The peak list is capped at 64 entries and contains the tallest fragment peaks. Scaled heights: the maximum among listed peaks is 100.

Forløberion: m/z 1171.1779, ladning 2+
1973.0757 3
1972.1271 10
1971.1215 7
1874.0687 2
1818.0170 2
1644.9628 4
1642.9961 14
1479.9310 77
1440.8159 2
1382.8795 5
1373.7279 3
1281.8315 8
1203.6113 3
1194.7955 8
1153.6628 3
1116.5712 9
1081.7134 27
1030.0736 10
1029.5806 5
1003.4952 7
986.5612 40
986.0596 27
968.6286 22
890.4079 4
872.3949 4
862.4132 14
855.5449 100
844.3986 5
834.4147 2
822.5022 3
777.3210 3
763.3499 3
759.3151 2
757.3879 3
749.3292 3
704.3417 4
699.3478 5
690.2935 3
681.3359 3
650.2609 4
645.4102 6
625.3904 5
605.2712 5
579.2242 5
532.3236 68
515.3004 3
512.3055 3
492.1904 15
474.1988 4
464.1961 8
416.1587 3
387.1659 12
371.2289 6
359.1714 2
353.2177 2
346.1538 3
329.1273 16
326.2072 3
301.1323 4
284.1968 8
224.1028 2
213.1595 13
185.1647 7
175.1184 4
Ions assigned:
  175.12 y1 +R
  532.32 y4 +PLF
  645.41 y5 +I
  855.54 y7 +PL
  968.63 y8 +L
  1081.71 y9 +L
  1194.80 y10 +I
  1281.83 y11 +S
  1382.88 y12 +T
  1479.93 y13 +P
  1643.00 y14 +Y
  1874.07 y16 +GC[Propionamide]
  1971.12 y17 +P
  986.06 y17++
  1029.58 y18++ +S
  213.16 b2 +IV
  284.20 b3 +A
  371.23 b4 +S
  699.35 b7 +PGC[Propionamide]
  862.41 b8 +Y
  1373.73 b13
  515.30 y4-NH3
  353.22 b4-H2O
  681.34 b7-H2O
  844.40 b8-H2O
  185.16 a2
  834.41 a8
  329.13 int(PGC[Propionamide])
  416.16 int(SPGC[Propionamide])
  492.19 int(PGC[Propionamide]Y)
  512.31 int(PTSIL)
  625.39 int(PTSILL)
  690.29 int(PGC[Propionamide]YPT)
  986.56 y17++ iso1
  1030.07 y18++ iso1
  1972.13 y17 iso1
Best candidate: IVASPGC[Propionamide]YPTSILLPLIPLFR, moderate, 75% or another sequence or form, very low, 25%

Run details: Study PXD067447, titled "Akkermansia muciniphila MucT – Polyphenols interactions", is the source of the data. The specimen is from Akkermansia muciniphila ATCC BAA-835. Sample details: strain: MucT (ATCC BAA-835); material: cells; medium: basal medium; treatment: vehicle control; time: 12 h. The digest was prepared with trypsin. MS2 spectra: HCD, acquired on Orbitrap Exploris 480.